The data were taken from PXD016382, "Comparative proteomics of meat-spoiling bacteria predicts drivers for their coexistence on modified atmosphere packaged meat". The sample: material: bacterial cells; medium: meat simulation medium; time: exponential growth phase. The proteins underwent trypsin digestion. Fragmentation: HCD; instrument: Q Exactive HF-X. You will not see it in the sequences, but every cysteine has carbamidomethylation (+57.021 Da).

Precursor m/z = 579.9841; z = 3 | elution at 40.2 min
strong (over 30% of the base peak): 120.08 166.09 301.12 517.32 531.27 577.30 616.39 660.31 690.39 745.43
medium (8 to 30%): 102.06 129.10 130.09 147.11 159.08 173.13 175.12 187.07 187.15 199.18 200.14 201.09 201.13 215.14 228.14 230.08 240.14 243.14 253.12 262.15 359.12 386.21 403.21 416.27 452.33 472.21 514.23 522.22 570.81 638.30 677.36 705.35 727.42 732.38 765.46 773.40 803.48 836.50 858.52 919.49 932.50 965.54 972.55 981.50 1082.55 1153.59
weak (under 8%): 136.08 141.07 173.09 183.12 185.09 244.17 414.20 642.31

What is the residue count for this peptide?
15 residues in total.

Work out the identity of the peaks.
175.12 y1 | 403.21 y3 | 531.27 y4 | 660.31 y5 | 773.40 y6 | 452.33 b4 | 765.46 b7 | 836.50 b8 | 965.54 b9 | 642.31 y5-H2O | 102.06 Imm-E

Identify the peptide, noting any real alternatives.
1) KPILPSEAELEQNNR (confidence 99%)
Probably mixed in: GENIEVTGAIR, 2+, precursor 579.82. Ions: 187.07 b2 | 301.12 b3 | 414.20 b4 | 416.27 y4 | 517.32 y5 | 616.39 y6 | 745.43 y7 | 858.52 y8 | 972.55 y9